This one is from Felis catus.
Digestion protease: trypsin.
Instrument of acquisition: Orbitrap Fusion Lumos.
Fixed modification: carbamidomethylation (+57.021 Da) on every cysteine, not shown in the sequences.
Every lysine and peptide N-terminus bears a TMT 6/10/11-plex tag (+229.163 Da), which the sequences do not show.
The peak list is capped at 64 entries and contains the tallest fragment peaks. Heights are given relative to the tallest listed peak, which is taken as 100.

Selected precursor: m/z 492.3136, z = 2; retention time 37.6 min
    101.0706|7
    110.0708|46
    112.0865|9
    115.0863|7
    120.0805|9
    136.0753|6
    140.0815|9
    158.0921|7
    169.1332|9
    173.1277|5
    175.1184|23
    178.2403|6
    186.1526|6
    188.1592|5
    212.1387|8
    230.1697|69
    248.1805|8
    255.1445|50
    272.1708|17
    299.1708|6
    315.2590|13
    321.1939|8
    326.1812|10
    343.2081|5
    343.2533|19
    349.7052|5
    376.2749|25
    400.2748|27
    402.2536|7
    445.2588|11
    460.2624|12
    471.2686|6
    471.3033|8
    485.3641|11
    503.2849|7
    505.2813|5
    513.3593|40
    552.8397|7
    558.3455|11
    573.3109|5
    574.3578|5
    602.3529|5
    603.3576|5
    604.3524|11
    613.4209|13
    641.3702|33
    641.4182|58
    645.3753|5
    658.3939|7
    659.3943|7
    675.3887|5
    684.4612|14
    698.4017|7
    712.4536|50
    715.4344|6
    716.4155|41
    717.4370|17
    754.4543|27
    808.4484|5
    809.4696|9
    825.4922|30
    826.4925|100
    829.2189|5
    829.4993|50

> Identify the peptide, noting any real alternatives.
1) LGIQAPR (near certain, 99%)

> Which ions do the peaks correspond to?
* 230.17 = tag ion
* 641.42 = b4
* 255.14 = y2-NH3
* 712.45 = b5
* 513.36 = b3
* 641.37 = y6
* 400.27 = b2
* 175.12 = y1
* 343.25 = b1
* 272.17 = y2
* 684.46 = a5
* 315.26 = a1
* 613.42 = a4
* 485.36 = a3
* 326.18 = y3-NH3
* 112.09 = imm. R-NH3
* 158.09 = y1-NH3
* 101.07 = imm. Q
* 471.27 = y4
* 299.17 = GIQ internal
* 343.21 = y3

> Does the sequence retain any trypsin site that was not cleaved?
It has none.

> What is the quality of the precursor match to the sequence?
m/z (calc) = 492.3136; error = 0.0 ppm.